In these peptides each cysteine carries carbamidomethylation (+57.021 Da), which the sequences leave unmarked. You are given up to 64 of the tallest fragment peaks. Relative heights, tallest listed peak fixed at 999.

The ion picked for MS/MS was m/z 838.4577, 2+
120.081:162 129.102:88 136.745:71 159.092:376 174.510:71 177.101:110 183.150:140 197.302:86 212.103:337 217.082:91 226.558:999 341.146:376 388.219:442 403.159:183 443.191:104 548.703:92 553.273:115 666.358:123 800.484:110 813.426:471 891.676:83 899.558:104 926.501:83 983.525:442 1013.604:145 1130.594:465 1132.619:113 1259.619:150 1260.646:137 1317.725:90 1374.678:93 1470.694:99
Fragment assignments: 388.219 y4, 800.484 y8, 899.558 y9, 1013.604 y10, 217.082 b2, 403.159 b3, 129.102 y1-H2O, 120.081 imm(F), 159.092 imm(W)
Ranking:
  SEWFLNVTVVLPSGK - probable
Formula: C79H122N18O22; Calculated mass: 1674.8981 Da; Bond coverage: 6 of 14; Protein: D-lactate dehydrogenase (cytochrome) (FOMPIDRAFT_134292, S8ESF5); Location: 228-242; Neutral mass: 1674.901 Da; Order not fixed by the main ion series: S1-E2, F4-L5, T8-L11, P12-K15
Likely co-fragmented peptide: GFPNEFGIFLNYTR (2+), giving 553.273 y4, 666.358 y5, 813.426 y6, 983.525 y8, 1130.594 y9

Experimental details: Taxonomy: Fomitopsis pinicola. Protease for the digest: trypsin. The spectra were recorded on Orbitrap Exploris 480.